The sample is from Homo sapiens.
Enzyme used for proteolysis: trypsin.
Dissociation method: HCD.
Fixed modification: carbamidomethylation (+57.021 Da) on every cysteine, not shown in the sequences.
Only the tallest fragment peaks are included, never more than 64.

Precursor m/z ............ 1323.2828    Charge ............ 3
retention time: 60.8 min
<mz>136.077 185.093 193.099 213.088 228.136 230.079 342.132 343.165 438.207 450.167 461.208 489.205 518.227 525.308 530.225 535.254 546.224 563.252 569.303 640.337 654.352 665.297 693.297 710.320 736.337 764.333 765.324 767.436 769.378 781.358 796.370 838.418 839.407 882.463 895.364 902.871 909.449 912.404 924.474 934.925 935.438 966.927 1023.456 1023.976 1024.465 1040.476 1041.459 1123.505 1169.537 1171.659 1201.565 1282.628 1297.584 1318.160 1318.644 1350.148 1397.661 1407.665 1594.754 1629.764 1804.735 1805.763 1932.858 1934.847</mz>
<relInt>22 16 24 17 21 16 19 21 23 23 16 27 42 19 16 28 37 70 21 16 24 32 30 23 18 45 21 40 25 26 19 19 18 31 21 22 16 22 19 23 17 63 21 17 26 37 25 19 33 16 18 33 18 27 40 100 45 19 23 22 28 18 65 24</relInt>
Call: GYDNLFAMEIDPSLGVAELPDEFFEEDNMLSM[+15.9949]GKK, probability 50% or GYDNLFAMEIDPSLGVAELPDEFFEEDNM[+15.9949]LSMGKK, probability 40%
From protein: ATPase GET3 (GET3, O43681); Protein positions: 96-130; Species: Homo sapiens; Neutral mass: 3966.827 Da
Annotation under the best match: 924.474 = y8, 1297.584 = y11, 796.370 = y13(2+), 1932.858 = y16, 966.927 = y16(2+), 1123.505 = y19(2+), 1201.565 = y21(2+), 1350.148 = y24(2+), 1407.665 = y25(2+), 1629.764 = y29(2+), 450.167 = b4, 563.252 = b5, 710.320 = b6, 781.358 = b7, 912.404 = b8, 1041.459 = b9, 546.224 = b5-NH3, 693.297 = b6-NH3, 764.333 = b7-NH3, 895.364 = b8-NH3, 193.099 = a2, 535.254 = a5, 185.093 = internal PS, 213.088 = internal DP, 228.136 = internal NL, 230.079 = internal DN, 342.132 = internal PDE, 343.165 = internal DNL, 489.205 = internal MEID, 525.308 = internal PSLGVA, 136.077 = immonium Y